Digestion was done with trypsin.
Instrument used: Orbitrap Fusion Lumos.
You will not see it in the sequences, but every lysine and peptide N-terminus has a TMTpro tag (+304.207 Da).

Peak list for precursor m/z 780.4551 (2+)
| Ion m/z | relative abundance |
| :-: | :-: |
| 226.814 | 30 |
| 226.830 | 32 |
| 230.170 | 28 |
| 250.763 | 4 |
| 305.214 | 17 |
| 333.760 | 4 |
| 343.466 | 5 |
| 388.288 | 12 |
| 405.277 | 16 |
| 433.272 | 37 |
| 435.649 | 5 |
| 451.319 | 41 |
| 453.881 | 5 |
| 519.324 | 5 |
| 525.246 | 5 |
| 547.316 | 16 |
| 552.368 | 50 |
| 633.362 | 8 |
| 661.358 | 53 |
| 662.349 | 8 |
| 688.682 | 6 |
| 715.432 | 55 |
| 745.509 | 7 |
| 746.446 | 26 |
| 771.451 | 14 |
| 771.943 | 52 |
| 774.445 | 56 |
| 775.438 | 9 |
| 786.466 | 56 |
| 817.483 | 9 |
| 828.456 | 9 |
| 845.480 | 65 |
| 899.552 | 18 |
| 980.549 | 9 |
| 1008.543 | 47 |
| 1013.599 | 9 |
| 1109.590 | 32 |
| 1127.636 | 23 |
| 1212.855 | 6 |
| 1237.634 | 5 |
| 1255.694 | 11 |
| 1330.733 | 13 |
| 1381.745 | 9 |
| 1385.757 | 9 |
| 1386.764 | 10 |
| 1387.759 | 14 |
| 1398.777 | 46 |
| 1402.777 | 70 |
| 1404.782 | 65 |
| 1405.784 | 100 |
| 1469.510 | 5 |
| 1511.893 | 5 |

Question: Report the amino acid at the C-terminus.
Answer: The residue is lysine (K).

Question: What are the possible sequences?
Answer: QNNLAYTK (very high)

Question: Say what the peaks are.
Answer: 305.214 (tag ion); 405.277 (a1); 433.272 (b1); 451.319 (y1); 519.324 (a2); 547.316 (b2); 552.368 (y2); 633.362 (a3); 661.358 (b3); 715.432 (y3); 746.446 (a4); 771.451 (prec-H2O^2); 771.943 (prec-NH3^2); 774.445 (b4); 786.466 (y4); 817.483 (a5); 828.456 (b5-NH3); 845.480 (b5); 899.552 (y5); 980.549 (a6); 1008.543 (b6); 1013.599 (y6); 1109.590 (b7); 1127.636 (y7)